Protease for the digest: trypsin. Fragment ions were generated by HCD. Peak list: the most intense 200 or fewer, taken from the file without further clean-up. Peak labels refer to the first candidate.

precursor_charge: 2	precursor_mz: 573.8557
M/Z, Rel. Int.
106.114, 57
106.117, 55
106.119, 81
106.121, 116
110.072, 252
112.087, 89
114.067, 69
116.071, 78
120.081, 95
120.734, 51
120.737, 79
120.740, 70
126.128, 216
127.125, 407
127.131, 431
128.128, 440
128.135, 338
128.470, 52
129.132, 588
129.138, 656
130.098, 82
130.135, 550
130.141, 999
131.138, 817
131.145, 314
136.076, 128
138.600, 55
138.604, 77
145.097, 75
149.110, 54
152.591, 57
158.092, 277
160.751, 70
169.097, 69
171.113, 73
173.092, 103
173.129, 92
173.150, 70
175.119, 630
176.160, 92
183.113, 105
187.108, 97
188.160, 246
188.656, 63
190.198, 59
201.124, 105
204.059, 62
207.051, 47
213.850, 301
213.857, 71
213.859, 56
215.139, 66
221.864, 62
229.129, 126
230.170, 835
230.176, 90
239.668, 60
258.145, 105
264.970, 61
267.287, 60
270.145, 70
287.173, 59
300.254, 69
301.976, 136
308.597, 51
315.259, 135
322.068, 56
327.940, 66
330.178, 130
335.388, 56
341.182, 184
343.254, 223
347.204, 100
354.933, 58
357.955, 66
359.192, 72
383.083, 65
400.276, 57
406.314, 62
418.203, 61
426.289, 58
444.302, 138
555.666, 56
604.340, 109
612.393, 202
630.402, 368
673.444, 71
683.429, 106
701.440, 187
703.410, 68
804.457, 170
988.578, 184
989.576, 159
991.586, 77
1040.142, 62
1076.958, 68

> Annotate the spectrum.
{"112.087": "immonium R-NH3", "126.128": "tag reporter", "127.125": "tag reporter", "127.131": "tag reporter", "128.128": "tag reporter", "128.135": "tag reporter", "129.132": "tag reporter", "129.138": "tag reporter", "130.135": "tag reporter", "130.141": "tag reporter", "131.138": "tag reporter", "131.145": "tag reporter", "158.092": "y1-NH3", "175.119": "y1", "229.129": "y2-NH3", "230.170": "whole tag", "258.145": "int(VSA)", "315.259": "a1", "330.178": "y3-NH3", "343.254": "b1", "347.204": "y3", "359.192": "int(TVSA)", "426.289": "b2-H2O", "444.302": "b2", "604.340": "y6", "612.393": "b4-H2O", "630.402": "b4", "673.444": "a5", "683.429": "b5-H2O", "701.440": "b5", "703.410": "y7", "804.457": "y8"}

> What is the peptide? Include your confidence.
[+229.1629]-LTVSAVTAR [99%]